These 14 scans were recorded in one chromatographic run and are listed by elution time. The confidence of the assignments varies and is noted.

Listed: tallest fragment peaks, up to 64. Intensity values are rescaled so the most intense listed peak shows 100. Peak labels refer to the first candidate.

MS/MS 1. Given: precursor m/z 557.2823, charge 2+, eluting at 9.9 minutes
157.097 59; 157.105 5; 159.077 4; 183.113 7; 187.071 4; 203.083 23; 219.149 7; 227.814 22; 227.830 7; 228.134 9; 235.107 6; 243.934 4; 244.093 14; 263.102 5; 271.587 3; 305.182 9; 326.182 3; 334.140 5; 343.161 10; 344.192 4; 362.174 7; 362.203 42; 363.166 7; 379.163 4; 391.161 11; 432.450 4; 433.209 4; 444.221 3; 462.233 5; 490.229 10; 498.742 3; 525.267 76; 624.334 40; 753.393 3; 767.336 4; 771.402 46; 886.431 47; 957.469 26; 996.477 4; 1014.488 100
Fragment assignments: b2 = 157.097; GT internal = 159.077; AD internal = 187.071; b3 = 228.134; DF-CO internal = 235.107; GAD internal = 244.093; DF internal = 263.102; y3 = 305.182; ADF internal = 334.140; b4 = 343.161; y4-H2O = 344.192; y4 = 362.203; YGGT internal = 379.163; GADF internal = 391.161; ADFV internal = 433.209; a5 = 462.233; b5 = 490.229; y10-H2O(2+) = 498.742; y5 = 525.267; y6 = 624.334; y7-H2O = 753.393; y7 = 771.402; y8 = 886.431; y9 = 957.469; y10-H2O = 996.477; y10 = 1014.488
Candidates, best first:
  VGADFVYGGTK [confident, 99%]
Calculated mass: 1112.5502 Da
Precursor mass error: -0.2 ppm
Order not fixed by the main ion series: G9-K11

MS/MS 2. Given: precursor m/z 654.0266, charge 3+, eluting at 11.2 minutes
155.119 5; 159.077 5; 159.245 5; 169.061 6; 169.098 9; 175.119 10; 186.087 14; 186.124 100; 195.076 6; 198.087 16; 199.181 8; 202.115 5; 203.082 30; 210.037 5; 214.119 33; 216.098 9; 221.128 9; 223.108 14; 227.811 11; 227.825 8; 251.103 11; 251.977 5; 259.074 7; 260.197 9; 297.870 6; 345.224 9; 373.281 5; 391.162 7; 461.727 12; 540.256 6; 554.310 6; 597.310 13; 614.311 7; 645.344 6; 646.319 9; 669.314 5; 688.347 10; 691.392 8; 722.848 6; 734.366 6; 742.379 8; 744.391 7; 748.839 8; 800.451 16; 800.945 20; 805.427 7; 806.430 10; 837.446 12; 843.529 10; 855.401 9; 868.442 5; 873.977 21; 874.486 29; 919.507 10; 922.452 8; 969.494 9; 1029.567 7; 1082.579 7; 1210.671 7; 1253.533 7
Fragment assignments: a2 = 186.124; b2 = 214.119; y2 = 260.197; y3 = 373.281; FGAD internal = 391.162; y15(2+) = 800.451; y15(2+) 13C = 800.945; y8 = 843.529; y16(2+) = 873.977; y16(2+) 13C = 874.486
Candidates, best first:
  NVFGADFTHKLTGAQIIK [probable, 90%]
Calculated mass: 1959.0578 Da
Precursor mass error: +0.1 ppm
Order not fixed by the main ion series: N1-V2, G4-K10, L11-Q15, I17-K18

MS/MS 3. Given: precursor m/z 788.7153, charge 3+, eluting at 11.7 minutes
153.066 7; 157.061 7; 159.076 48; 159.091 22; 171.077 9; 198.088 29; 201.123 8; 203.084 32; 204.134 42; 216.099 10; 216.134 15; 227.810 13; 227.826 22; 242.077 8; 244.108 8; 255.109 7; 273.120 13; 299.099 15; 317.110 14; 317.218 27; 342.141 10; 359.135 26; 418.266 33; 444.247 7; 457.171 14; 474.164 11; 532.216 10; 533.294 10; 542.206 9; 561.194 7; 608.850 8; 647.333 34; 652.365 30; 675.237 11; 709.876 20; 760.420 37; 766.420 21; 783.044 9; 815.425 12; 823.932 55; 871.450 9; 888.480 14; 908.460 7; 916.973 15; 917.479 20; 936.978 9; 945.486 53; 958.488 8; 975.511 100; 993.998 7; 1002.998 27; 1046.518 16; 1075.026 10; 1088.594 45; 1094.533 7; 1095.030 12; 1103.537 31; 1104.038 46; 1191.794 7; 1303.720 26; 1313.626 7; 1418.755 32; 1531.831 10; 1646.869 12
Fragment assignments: b2 = 159.076; imm(W) = 159.091; b3-H2O = 198.088; y4-NH3(2+) = 201.123; y2 = 204.134; b3 = 216.099; SK internal = 216.134; GW internal = 244.108; b4-H2O = 255.109; b4 = 273.120; GGSD internal = 317.110; y3 = 317.218; b5-H2O = 342.141; DGW internal = 359.135; y4 = 418.266; IDSK internal = 444.247; b6-H2O = 457.171; DGWD internal = 474.164; y5 = 533.294; y11(2+) = 608.850; y6 = 647.333; y12(2+) = 652.365; y13(2+) = 709.876; y7 = 760.420; y14(2+) = 766.420; prec-NH3(3+) = 783.044; y15-NH3(2+) = 815.425; y15(2+) = 823.932; y8-NH3 = 871.450; y8 = 888.480; y16-NH3(2+) = 908.460; y16(2+) = 916.973; y16(2+) 13C = 917.479; y17-NH3(2+) = 936.978; y17(2+) = 945.486; y9-NH3 = 958.488; y9 = 975.511; y18-H2O(2+) = 993.998; y18(2+) = 1002.998; y19(2+) = 1046.518; y20(2+) = 1075.026; y10 = 1088.594; y21-H2O(2+) = 1094.533; y21-NH3(2+) = 1095.030; y21(2+) = 1103.537; y21(2+) 13C = 1104.038; y12 = 1303.720; y13 = 1418.755; y14 = 1531.831; y15 = 1646.869
Candidates, best first:
  GTGGSDGWDIDSKISQLNDTLGK [confident, 99%]
Calculated mass: 2363.1241 Da
Precursor mass error: -0.0 ppm
Order not fixed by the main ion series: G1-T2, G22-K23

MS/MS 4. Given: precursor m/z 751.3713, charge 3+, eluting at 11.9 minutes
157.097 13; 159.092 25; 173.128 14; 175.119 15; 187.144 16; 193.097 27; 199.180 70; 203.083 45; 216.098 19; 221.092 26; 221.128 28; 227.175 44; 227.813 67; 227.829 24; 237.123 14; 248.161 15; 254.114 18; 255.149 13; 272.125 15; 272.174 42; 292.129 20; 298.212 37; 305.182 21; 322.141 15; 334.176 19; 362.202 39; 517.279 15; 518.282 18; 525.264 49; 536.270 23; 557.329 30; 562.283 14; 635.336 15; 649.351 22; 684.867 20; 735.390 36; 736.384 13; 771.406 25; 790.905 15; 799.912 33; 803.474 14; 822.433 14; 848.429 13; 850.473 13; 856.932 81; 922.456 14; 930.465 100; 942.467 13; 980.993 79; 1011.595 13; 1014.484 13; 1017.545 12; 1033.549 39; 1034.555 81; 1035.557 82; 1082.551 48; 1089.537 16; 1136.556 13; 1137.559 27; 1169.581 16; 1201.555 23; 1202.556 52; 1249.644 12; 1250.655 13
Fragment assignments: GGT internal = 216.098; y2 = 248.161; b3 = 292.129; y3 = 305.182; GYT internal = 322.141; y4 = 362.202; y5 = 525.264; y12(2+) = 635.336; y13(2+) = 684.867; y14(2+) = 735.390; y7 = 771.406; y15-H2O(2+) = 790.905; y15(2+) = 799.912; y16-NH3(2+) = 848.429; y16(2+) = 856.932; y17(2+) = 930.465; y18(2+) = 980.993; y10 = 1014.484
Candidates, best first:
  AGYTFNETVRVGADFVYGGTK [confident, 99%]
Calculated mass: 2251.0909 Da
Precursor mass error: +0.5 ppm
Order not fixed by the main ion series: A1-Y3, R10-V11, G12-D14, F15-V16, T20-K21

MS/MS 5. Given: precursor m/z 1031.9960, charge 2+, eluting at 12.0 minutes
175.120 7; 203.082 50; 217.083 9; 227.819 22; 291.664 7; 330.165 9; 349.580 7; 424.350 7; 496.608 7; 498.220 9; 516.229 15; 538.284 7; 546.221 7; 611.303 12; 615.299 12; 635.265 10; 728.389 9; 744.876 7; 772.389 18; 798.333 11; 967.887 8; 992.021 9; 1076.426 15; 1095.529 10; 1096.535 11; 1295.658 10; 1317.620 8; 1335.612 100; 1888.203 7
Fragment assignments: DT internal = 217.083; TDL internal = 330.165; b5-H2O = 498.220; b5 = 516.229; y4 = 538.284; b6-H2O = 611.303; PSDTYA internal = 635.265; b7 = 728.389; y6 = 772.389; y11-H2O = 1317.620; y11 = 1335.612
Candidates, best first:
  LADTDLVPSDTYAYYDIK [possible, 60%]

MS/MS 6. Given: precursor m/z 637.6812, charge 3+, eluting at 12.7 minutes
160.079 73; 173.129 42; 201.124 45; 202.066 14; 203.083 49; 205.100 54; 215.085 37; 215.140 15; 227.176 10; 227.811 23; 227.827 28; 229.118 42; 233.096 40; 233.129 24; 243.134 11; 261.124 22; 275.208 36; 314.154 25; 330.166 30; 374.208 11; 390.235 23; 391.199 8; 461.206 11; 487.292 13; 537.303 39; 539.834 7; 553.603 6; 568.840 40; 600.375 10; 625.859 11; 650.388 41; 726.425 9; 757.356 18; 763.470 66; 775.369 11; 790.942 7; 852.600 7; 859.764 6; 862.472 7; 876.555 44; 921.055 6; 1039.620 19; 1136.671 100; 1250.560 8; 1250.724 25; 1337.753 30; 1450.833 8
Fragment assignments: TV-CO internal = 173.129; TV internal = 201.124; a2 = 205.100; b2-H2O = 215.085; EL-CO internal = 215.140; IL internal = 227.176; VE internal = 229.118; b2 = 233.096; PY-CO internal = 233.129; EL internal = 243.134; PY internal = 261.124; y2 = 275.208; b3-H2O = 314.154; TVE internal = 330.166; PYI internal = 374.208; y3 = 390.235; FDK internal = 391.199; b4 = 461.206; PYIL internal = 487.292; y4 = 537.303; y9(2+) = 568.840; PYILL internal = 600.375; y10(2+) = 625.859; y5 = 650.388; b7-H2O = 757.356; y6 = 763.470; b7 = 775.369; y7 = 876.555; y8 = 1039.620; y9 = 1136.671; y10 = 1250.724; y11 = 1337.753; y12 = 1450.833
Candidates, best first:
  MTVELSNPYILLFDKK [confident, 99%]
Calculated mass: 1910.0223 Da
Precursor mass error: -0.3 ppm
Order not fixed by the main ion series: M1-T2, V3-E4

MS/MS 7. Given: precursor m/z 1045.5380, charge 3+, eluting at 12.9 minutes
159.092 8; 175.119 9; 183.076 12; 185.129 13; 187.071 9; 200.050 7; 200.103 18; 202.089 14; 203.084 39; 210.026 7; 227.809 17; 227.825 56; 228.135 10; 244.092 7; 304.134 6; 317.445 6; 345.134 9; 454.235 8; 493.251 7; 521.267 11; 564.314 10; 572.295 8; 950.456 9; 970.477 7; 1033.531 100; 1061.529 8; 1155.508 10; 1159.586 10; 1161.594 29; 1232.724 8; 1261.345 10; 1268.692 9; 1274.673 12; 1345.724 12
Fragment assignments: y1 = 175.119; b9(2+) = 493.251; y4 = 564.314; y10-H2O(2+) = 572.295; y9 = 1033.531; y10 = 1161.594; b12 = 1268.692; y11 = 1274.673; y12 = 1345.724
Candidates, best first:
  ASLENENKVALVDASFTALQPGESVLFER [probable, 90%]
Calculated mass: 3133.5932 Da
Precursor mass error: -0.3 ppm
Order not fixed by the main ion series: A1-V9, A10-V12, D13-T17, P21-V25, L26-E28

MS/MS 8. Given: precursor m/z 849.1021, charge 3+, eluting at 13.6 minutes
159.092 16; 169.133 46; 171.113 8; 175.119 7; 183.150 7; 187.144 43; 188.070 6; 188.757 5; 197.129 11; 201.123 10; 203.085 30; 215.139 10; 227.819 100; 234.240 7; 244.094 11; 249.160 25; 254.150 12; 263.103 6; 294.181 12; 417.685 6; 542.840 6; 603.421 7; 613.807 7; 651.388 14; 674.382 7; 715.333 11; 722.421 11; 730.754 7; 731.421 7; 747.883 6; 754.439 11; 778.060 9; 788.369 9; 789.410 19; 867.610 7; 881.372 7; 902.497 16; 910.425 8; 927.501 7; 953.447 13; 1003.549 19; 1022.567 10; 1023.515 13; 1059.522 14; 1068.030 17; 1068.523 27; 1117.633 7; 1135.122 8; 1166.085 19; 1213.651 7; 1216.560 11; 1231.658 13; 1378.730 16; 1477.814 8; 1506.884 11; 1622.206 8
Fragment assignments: a2 = 187.144; b2-H2O = 197.129; b2 = 215.139; PVG internal = 254.150; b3-H2O = 294.181; y5 = 674.382; y6 = 789.410; y7 = 902.497; y8 = 1003.549; y18-NH3(2+) = 1059.522; y18(2+) = 1068.030; y18(2+) 13C = 1068.523; y20(2+) = 1166.085; y10-H2O = 1213.651; y10 = 1231.658; y11 = 1378.730
Candidates, best first:
  TIPVGPMDENLFDLTLDEIREK [probable, 90%]
Calculated mass: 2544.2782 Da
Precursor mass error: +2.5 ppm
Order not fixed by the main ion series: T1-I2, P3-V4, G5-L11, D13-L14, E18-K22

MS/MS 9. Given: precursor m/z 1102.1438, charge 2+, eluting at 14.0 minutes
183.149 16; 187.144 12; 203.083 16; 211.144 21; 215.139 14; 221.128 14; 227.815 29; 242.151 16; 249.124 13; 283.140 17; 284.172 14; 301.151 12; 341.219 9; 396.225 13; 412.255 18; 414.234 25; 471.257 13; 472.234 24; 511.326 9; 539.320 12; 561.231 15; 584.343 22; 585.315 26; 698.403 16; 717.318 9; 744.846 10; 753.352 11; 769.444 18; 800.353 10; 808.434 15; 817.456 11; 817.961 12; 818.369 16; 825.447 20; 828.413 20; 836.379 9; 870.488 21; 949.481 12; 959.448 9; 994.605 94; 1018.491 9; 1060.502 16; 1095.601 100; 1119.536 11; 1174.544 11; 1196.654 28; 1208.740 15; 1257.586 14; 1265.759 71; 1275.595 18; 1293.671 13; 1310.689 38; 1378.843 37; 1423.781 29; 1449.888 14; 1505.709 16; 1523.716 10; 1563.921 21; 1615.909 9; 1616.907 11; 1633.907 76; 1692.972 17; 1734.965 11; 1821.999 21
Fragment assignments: b3 = 242.151; b4 = 341.219; PLNA internal = 396.225; b5 = 412.255; b6 = 511.326; b9 = 825.447; y9 = 994.605; y11 = 1208.740; y12 = 1265.759; y13 = 1378.843; y14 = 1449.888; y15 = 1563.921; y16 = 1692.972
Candidates, best first:
  AGIVAVENALGITPPLNALLTR [probable, 90%]
Calculated mass: 2202.2736 Da
Precursor mass error: -0.3 ppm
Order not fixed by the main ion series: A1-I3, I12-T13, P14-R22

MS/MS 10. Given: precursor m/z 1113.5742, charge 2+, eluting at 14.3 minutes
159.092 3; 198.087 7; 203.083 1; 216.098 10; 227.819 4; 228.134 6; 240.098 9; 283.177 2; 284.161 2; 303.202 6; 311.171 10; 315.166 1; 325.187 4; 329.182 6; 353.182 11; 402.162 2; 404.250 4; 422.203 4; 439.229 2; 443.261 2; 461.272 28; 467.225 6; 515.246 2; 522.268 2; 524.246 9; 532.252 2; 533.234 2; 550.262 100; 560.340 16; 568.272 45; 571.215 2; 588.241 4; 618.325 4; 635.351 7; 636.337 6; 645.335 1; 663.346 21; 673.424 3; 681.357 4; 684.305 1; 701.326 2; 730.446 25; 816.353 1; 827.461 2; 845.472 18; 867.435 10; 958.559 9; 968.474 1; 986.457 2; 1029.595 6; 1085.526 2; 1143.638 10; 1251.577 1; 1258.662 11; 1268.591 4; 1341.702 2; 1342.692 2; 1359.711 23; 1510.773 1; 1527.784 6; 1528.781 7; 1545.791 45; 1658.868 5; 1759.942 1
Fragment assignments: imm(W) = 159.092; NT-H2O internal = 198.087; NT internal = 216.098; LN internal = 228.134; b2 = 240.098; y3 = 303.202; LNT-H2O internal = 311.171; VGTG internal = 315.166; a3 = 325.187; LNT internal = 329.182; b3 = 353.182; TDNA internal = 402.162; y4 = 404.250; a4 = 439.229; y5-H2O = 443.261; y5 = 461.272; b4 = 467.225; b5-H2O = 550.262; y6 = 560.340; b5 = 568.272; b6-H2O = 663.346; y7 = 673.424; b6 = 681.357; y8 = 730.446; y9-H2O = 827.461; y9 = 845.472; b7 = 867.435; y10 = 958.559; y11 = 1029.595; y12 = 1143.638; y13 = 1258.662; b11 = 1268.591; y14-H2O = 1341.702; y14-NH3 = 1342.692; y14 = 1359.711; y15-H2O = 1527.784; y15-H2O 13C = 1528.781; y15 = 1545.791; y16 = 1658.868
Candidates, best first:
  (pyro)-QQLNTIWTDNAIDGLVGTGVK [confident, 99%]
Calculated mass: 2225.1328 Da
Precursor mass error: +0.5 ppm
Order not fixed by the main ion series: Q1-Q2, G19-K21

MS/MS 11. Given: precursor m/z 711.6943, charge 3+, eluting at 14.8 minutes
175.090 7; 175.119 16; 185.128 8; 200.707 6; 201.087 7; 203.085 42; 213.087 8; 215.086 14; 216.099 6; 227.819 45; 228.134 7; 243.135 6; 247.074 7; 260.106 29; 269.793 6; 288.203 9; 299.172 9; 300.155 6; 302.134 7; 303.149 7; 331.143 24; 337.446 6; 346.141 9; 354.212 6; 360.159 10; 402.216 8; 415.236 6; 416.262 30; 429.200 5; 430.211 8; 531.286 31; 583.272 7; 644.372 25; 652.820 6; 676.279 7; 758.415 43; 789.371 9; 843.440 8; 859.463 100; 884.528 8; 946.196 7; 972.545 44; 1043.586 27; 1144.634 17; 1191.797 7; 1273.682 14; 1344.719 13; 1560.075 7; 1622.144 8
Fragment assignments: AM-CO internal = 175.090; y1 = 175.119; IA internal = 185.128; AE internal = 201.087; AM internal = 203.085; TN internal = 216.099; NL internal = 228.134; MD internal = 247.074; b3 = 260.106; y2 = 288.203; DIA internal = 300.155; AET internal = 302.134; a4 = 303.149; b4 = 331.143; VMD internal = 346.141; MDI internal = 360.159; a5 = 402.216; y3 = 416.262; DIAE internal = 429.200; b5 = 430.211; y4 = 531.286; y5 = 644.372; b7 = 676.279; y6 = 758.415; b8 = 789.371; y7 = 859.463; y8 = 972.545; y9 = 1043.586; y10 = 1144.634; y11 = 1273.682; y12 = 1344.719
Candidates, best first:
  GAMAVMDIAETAITNLDQIR [confident, 99%]
Calculated mass: 2132.0606 Da
Precursor mass error: +0.2 ppm
Order not fixed by the main ion series: G1-M3, M6-D7

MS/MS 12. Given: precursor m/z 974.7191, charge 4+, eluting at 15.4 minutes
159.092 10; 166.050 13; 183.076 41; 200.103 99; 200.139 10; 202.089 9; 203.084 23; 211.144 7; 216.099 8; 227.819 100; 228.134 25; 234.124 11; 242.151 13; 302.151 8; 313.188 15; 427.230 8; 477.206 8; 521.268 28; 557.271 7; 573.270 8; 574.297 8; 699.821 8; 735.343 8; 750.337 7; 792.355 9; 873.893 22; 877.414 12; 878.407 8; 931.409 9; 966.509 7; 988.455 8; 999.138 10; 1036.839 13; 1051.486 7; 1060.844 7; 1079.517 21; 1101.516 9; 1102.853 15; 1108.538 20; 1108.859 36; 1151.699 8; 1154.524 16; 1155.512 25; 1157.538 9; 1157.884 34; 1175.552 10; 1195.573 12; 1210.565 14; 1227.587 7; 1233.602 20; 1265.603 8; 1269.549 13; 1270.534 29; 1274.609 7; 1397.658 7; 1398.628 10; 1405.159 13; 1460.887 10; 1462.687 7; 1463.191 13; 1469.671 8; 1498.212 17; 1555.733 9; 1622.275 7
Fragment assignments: b2-NH3 = 183.076; b2 = 200.103; SGA internal = 216.099; GAI internal = 242.151; b3 = 313.188; b4 = 427.230; y5 = 521.268; b5-NH3 = 557.271; b5 = 574.297; y9 = 877.414; y20(2+) = 1051.486; y12 = 1154.524; y24-NH3(2+) = 1265.603; y13 = 1269.549; y14 = 1397.658; b31-H2O(2+) = 1622.275
Candidates, best first:
  AQLNFSGAIADNFKAFVQLDYNAKDGGYGANNGSTTR [probable, 90%]
Calculated mass: 3894.8561 Da
Precursor mass error: -2.3 ppm
Order not fixed by the main ion series: A1-Q2, S6-V17, Q18-A23, G26-Y28, G29-N32, G33-R37

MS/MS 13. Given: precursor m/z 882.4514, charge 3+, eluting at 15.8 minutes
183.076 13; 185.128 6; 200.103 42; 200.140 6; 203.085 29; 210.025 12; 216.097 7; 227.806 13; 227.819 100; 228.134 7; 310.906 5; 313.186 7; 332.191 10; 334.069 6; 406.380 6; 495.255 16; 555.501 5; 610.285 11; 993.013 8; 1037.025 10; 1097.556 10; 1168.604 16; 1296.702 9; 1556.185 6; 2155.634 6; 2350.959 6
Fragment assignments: b2-NH3 = 183.076; b2 = 200.103; y2-H2O = 200.140; SGA internal = 216.097; b3 = 313.186; y3 = 332.191; y4 = 495.255; y5 = 610.285; y18(2+) = 993.013; y9 = 1097.556; y10 = 1168.604; y11 = 1296.702
Candidates, best first:
  AQLNFSGAIADNFKAFVQLDYNAK [possible, 45%]
  AQINFSGAIADNFKAFVQLDYNAK [possible, 45%]

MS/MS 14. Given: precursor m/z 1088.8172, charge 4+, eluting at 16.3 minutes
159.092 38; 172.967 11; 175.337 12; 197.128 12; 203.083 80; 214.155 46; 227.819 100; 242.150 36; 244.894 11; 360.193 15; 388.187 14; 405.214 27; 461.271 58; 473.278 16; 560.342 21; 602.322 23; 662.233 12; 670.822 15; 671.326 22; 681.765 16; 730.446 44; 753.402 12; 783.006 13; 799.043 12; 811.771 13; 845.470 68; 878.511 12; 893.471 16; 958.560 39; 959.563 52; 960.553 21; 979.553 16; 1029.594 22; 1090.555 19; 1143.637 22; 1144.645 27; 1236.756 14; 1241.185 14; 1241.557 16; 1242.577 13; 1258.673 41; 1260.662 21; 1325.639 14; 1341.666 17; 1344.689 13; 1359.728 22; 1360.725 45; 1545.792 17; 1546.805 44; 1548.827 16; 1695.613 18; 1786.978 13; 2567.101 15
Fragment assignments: imm(W) = 159.092; a2 = 214.155; b2 = 242.150; b3-NH3 = 388.187; b3 = 405.214; y5 = 461.271; y6 = 560.342; b5-NH3 = 602.322; y8 = 730.446; y9 = 845.470; y10 = 958.560; y11 = 1029.594; y12 = 1143.637; y12 13C = 1144.645; b10 = 1241.557; y13 = 1258.673; y15 = 1545.792
Candidates, best first:
  QLYLTYTDENVATSVILGKQQLNTIWTDNAIDGLVGTGVK [probable, 90%]
Calculated mass: 4351.2587 Da
Precursor mass error: -4.4 ppm
Order not fixed by the main ion series: Q1-L2, L4-N10, V11-I25, W26-T27, G33-L34, G36-K40

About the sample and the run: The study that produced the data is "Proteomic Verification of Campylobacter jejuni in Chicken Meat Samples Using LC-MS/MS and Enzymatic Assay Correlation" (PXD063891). Taxon: Campylobacter jejuni. The sample: material: bacterial colonies isolated from retail chicken meat; medium: selective agar, microaerobic, 37 °C; extract: whole-cell lysate, in-gel trypsin digest. The protease here was trypsin. The mass spectrometer was Orbitrap Exploris 240.